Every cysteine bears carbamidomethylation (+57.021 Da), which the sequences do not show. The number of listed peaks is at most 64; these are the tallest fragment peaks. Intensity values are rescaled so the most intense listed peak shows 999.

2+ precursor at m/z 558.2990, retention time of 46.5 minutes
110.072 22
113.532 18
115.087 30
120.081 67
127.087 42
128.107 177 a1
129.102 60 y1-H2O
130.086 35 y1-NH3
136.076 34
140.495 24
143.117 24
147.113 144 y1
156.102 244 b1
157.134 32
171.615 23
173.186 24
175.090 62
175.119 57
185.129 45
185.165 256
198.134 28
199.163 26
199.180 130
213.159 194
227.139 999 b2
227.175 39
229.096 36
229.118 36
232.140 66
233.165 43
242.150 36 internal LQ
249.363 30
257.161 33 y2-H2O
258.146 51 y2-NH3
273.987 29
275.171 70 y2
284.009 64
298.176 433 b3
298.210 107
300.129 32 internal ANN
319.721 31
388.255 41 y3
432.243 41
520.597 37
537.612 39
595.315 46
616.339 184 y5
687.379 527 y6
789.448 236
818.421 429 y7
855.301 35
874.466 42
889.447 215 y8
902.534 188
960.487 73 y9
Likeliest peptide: (ac)-LAAMANNLQK (confidence 99%)
Monoisotopic mass: 1114.5805 Da
Intensity explained: 62%
Cleavages seen: 8 of 9
Stretches of unproven order: none

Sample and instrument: Origin (species): Homo sapiens. The digesting enzyme was trypsin. Spectra were acquired by HCD fragmentation.